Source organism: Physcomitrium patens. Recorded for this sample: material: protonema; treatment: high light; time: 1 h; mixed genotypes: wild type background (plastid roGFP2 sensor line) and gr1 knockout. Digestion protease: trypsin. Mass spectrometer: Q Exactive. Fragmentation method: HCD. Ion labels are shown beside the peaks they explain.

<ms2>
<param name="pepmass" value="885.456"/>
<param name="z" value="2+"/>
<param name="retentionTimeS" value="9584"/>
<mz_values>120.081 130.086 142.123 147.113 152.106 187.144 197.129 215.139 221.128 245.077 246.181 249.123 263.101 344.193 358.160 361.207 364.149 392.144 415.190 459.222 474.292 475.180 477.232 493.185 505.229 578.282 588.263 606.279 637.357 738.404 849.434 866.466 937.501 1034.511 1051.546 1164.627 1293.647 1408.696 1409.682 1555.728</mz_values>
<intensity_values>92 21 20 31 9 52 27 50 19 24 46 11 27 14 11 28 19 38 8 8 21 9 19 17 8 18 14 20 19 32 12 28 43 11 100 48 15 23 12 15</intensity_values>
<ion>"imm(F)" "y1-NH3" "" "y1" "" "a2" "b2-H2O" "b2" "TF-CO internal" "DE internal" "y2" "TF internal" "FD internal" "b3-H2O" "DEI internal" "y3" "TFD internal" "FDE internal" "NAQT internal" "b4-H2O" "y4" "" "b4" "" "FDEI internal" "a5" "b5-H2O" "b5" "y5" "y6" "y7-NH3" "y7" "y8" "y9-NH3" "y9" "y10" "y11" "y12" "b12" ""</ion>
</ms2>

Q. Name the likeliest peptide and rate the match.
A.
* LTFDEINAQTYLDVK [99%]